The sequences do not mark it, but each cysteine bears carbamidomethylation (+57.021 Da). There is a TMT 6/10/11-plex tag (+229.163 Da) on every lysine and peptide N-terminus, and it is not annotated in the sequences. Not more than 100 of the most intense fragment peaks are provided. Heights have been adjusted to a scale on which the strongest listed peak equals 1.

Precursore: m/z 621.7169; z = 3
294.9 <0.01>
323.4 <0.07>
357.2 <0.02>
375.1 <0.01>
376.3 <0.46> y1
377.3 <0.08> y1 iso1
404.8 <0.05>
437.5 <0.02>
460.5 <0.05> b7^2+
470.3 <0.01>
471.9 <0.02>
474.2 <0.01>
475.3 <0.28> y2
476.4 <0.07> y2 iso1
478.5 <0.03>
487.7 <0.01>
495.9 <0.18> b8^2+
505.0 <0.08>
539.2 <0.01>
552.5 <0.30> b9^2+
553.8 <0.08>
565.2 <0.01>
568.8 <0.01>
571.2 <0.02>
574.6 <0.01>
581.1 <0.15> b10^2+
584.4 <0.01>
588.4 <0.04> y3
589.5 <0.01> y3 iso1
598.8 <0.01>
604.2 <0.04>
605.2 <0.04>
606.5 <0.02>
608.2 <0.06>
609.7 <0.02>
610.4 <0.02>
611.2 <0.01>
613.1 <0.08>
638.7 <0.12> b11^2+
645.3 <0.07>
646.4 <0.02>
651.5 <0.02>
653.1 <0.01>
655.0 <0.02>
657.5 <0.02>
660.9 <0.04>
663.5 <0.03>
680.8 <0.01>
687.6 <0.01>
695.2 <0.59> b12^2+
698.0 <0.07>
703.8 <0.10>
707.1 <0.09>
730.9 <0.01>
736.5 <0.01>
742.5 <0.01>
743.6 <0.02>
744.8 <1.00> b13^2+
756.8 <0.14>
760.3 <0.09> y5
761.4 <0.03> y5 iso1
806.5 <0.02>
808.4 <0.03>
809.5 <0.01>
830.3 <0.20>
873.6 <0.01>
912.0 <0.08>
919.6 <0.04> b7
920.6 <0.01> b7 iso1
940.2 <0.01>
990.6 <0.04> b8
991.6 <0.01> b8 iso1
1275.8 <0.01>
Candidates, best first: {"TSFIGAIAIGDLVK": 0.99}
Formula: C81[13C]8H149N17[15N]2O23 | Mass error: +0.3 ppm | Observed mass: 1862.129 Da | Specificity: one end was not made by the enzyme | Order not fixed by the main ion series: T1-I7

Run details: Material from Homo sapiens was analysed. The sample: material: cells; health: high grade serous ovarian cancer; extract: acetyl-lysine peptide enrichment (acetylome); multiplexed conditions: cell line pairs (platinum-sensitive and resistant), carboplatin 8 h, 24 h or vehicle, plus bridge channel. The protease here was trypsin. These are CID spectra acquired on Orbitrap Fusion. Fragment masses are of low resolution, good to about 0.5 m/z.